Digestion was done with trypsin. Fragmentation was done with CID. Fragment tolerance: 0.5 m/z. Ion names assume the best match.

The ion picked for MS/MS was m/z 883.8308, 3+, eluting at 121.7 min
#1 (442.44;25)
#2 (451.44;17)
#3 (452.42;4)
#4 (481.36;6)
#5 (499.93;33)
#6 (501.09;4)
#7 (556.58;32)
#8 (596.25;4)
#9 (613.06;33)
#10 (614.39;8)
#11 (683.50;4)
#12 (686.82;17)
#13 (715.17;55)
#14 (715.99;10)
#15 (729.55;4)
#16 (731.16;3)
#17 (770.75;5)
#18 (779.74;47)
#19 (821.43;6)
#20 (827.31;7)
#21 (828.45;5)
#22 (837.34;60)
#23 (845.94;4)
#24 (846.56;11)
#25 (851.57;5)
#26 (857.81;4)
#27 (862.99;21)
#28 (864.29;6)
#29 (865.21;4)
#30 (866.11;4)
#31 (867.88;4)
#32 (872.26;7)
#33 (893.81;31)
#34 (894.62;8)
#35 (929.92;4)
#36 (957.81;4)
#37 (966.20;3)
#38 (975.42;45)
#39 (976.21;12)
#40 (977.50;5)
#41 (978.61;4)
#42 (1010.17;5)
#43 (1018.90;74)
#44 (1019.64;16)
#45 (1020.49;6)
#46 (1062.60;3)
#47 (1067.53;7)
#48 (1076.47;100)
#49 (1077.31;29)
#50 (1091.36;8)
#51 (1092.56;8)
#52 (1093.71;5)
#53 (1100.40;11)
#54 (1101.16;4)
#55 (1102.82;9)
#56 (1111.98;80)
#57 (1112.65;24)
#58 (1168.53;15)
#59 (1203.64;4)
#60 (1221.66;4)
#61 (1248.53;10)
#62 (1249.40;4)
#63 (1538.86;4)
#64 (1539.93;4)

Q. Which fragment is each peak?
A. {"451.44": "y(1)", "442.44": "y(2)(2+)", "499.93": "y(3)(2+)", "556.58": "y(4)(2+)", "613.06": "y(5)(2+)", "686.82": "y(6)(2+)", "715.17": "y(7)(2+)", "837.34": "y(9)(2+)", "893.81": "y(10)(2+)", "975.42": "y(11)(2+)", "1018.90": "y(12)(2+)", "1076.47": "y(13)(2+)", "1168.53": "y(15)(2+)", "614.39": "b(7)", "864.29": "b(9)", "977.50": "b(10)", "1092.56": "b(11)", "1221.66": "b(12)", "1538.86": "b(15)", "1100.40": "b(18)(2+)", "1539.93": "y(8)-18", "1102.82": "y(14)-18(2+)", "481.36": "b(6)-18", "846.56": "y(18)(3+) or b(9)-18", "1111.98": "y(14)(2+) or y(4)", "452.42": "y(1) 13C", "865.21": "b(9) 13C"}

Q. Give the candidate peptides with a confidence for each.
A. {"LGGSLADSYLDEGFLLDK[+304.2071]K[+304.2071]": 0.99}